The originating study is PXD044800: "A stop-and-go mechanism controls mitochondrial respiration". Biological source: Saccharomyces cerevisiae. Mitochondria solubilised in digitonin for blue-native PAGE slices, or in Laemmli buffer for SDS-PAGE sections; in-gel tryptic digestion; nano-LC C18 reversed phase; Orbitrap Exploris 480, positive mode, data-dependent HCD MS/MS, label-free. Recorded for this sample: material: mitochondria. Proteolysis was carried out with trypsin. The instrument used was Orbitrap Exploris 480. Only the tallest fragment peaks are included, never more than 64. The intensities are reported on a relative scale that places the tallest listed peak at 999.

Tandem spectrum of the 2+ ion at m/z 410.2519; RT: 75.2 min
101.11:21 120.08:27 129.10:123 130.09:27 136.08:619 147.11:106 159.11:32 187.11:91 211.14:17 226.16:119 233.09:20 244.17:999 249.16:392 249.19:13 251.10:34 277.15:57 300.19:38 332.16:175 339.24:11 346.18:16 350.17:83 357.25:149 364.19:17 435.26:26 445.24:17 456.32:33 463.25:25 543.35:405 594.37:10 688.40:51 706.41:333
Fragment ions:
101.11 Imm-K
129.10 y1-H2O
130.09 y1-NH3
136.08 Imm-Y
147.11 y1
159.11 int. SV-CO
187.11 int. SV
211.14 int. LP
226.16 y2-H2O
233.09 int. YS-H2O
244.17 y2
249.16 a2
251.10 int. YS
277.15 b2
300.19 int. SVL
332.16 int. YSV-H2O
339.24 y3-H2O
346.18 b3-H2O
350.17 int. YSV
357.25 y3
364.19 b3
435.26 a4
445.24 b4-H2O
456.32 y4
463.25 b4
543.35 y5
688.40 y6-H2O
706.41 y6
Potential peptides:
1. IYSVLPK - 0.99
PTMs: none
Formula: C40H66N8O10
Calculated mass: 818.4902 Da
Intensity explained: 99%
Protein: Mitochondrial phosphate carrier protein 2 (PIC2, P40035)